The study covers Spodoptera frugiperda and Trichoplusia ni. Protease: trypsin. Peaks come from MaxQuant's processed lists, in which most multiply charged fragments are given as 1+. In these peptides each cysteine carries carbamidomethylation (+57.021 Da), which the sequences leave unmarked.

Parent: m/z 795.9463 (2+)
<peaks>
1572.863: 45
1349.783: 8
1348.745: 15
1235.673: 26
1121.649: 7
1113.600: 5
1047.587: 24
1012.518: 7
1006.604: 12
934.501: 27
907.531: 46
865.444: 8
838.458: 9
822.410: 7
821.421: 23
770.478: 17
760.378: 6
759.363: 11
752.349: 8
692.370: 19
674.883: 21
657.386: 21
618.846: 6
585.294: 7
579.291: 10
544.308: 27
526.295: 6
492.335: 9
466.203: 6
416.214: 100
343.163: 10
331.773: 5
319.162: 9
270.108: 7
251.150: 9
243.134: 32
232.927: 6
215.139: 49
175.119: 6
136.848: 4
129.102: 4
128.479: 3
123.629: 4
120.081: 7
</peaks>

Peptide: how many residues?
Residues: 14.

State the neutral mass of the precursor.
A neutral mass of 1589.878 Da follows from (m/z − 1.00728) × 2.

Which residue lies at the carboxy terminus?
Lysine (K)

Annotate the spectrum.
319.162 y3 +GDK, 416.214 y4 +P, 544.308 y5 +K, 657.386 y6 +L, 770.478 y7 +I, 907.531 y8 +H, 1006.604 y9 +V, 1235.673 y11 +ND, 1348.745 y12 +I, 674.883 y12^2, 243.134 b2 +EI, 585.294 b5 +IND, 821.421 b7 +VH, 934.501 b8 +I, 1047.587 b9 +L, 129.102 y1-18, 526.295 y5-18, 215.139 a2, 251.150 int HI, 270.108 int PGD, 343.163 int IND, 466.203 int NDVH

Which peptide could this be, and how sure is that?
- EIINDVHILKPGDK (prob. 99%)

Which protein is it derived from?
60S acidic ribosomal protein P0 (LOC118262435, Q8WQJ2, Spodoptera frugiperda), residues 153 to 166 (not unique: other genes encoding it, 1).

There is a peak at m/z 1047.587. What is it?
Assignment for m/z 1047.587: b9, i.e. the first 9 residues (EIINDVHIL), charge 1+.

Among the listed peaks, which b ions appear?
b2, b5, b7, b8 and b9.